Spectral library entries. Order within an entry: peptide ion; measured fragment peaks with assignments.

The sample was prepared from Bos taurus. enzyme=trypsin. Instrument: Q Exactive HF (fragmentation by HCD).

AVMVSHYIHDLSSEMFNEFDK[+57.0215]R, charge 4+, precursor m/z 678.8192
143.118 100.0 a2
158.099 4.7
171.113 45.8 b2
175.119 17.2 y1
180.622 3.5 y2++
197.103 3.9 internal SH-CO
201.123 4.6 internal LS
203.121 24.8 internal VM-CO
215.931 3.5
215.956 17.7
217.082 4.9 internal SE
225.100 8.6 internal SH
231.116 10.3 internal VM
244.093 5.0 internal NE
251.120 4.6
253.093 4.8 internal HD
257.131 14.5
262.118 8.0 internal FN
302.153 21.4 b3
304.116 10.2 internal SSE
311.669 3.6 y4++
360.235 77.4 y2
388.161 8.5 internal SHY
401.222 3.6 b4
433.213 3.6 y6++
475.263 18.9 y3
492.224 7.2
506.744 4.1 y7++
548.764 4.9
577.278 6.0 b10++
585.265 4.0
618.270 7.3
622.331 44.5 y4
634.797 3.7
691.312 4.5
700.318 9.0
723.817 4.0 y11++
731.354 4.7
733.362 6.8 y5-H2O
751.373 30.8 y5
753.337 5.9
765.833 4.4
771.360 5.6 y18+++
771.682 4.9
776.366 10.8 b14-H2O++
785.374 14.9 b14++
788.378 8.3 b7
848.051 4.4 y20+++
848.388 19.5 y6-NH3
850.891 6.0 b15++
852.401 4.5
865.417 50.7 y6
868.421 3.9
876.386 6.4
901.453 10.1 b8
906.395 4.8 y14++
983.435 4.8
995.454 6.8 y7-NH3
1012.485 27.1 y7
1023.437 3.5
1143.514 9.8 y8
1359.585 4.0 y10
1399.625 4.6
1446.620 4.7 y11
Assignment confidence: very likely, 90%

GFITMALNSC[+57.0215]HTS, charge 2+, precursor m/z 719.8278
141.066 17.2
141.103 14.8
143.118 19.8
147.113 48.0
155.081 19.3
157.097 39.4
159.077 20.2
171.112 22.4
173.128 14.9
175.118 25.6
177.102 74.3 a2
187.071 18.5
187.145 27.8
197.128 28.1
199.109 20.6
199.180 25.8
201.088 14.6
201.124 27.0
202.595 14.2
205.097 82.7 b2
213.086 21.0
214.118 16.8
215.139 45.8
221.128 41.5
227.103 26.2
228.134 19.2
231.113 14.0
233.095 20.1
233.128 16.6
235.143 28.1
239.113 17.2
249.097 16.1
249.123 17.7
270.108 17.4
275.080 17.9
304.100 55.9
304.142 23.5
318.180 35.9 b3
324.156 20.1
326.147 27.1 y3-H2O
328.164 17.9
342.130 31.5
344.156 23.7 y3
401.217 32.9 b4-H2O
419.229 37.6 b4
504.189 19.1 y4
570.296 28.3
591.226 26.8 y5
603.293 17.4 b6-H2O
655.293 15.3
705.263 54.3 y6
708.355 20.1
760.436 18.2
818.336 61.7
819.372 17.5
827.398 15.8
871.364 24.9 y8-H2O
876.436 21.8
889.379 100.0 y8
968.516 16.9
1020.424 40.9 y9
1039.439 23.9
1121.470 45.1 y10
1167.565 16.5
Assignment confidence: near certain, 99%